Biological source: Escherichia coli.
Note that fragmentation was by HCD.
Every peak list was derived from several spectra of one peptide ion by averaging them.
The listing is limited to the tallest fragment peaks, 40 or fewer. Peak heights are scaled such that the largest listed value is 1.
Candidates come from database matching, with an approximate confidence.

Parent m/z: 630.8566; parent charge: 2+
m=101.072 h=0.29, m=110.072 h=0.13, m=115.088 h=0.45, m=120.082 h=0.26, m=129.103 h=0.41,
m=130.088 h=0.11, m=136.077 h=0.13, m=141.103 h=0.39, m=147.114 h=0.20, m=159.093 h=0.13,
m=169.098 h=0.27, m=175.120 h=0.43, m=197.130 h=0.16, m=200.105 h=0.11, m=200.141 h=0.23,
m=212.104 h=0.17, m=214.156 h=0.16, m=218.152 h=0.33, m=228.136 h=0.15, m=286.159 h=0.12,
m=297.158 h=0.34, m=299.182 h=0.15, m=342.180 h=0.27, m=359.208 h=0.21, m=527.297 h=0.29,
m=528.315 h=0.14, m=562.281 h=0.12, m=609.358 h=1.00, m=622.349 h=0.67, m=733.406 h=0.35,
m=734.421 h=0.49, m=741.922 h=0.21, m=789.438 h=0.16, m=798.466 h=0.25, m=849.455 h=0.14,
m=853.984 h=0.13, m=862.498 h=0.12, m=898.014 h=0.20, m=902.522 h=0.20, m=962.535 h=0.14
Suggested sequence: VR[Carbamyl]LDYVIPSR
Confidence in the match: 99%
Molecular formula: C56H93N17O16 | Calculated mass: 1259.6986 Da | Intensity explained: 32% | Bond coverage: 6 of 9 | Protein's organism: Escherichia coli | Order not fixed by the main ion series: V1-R2, Y5-V6, P8-S9
Fragment ions: y1 (175.120), y3 (359.208), y6 (734.421), y7 (849.455), y8 (962.535), b2 (299.182), b4 (527.297), b6 (789.438), b7 (902.522), y3-NH3 (342.180), precursor-NH3(2+) (622.349), imm(Y) (136.077)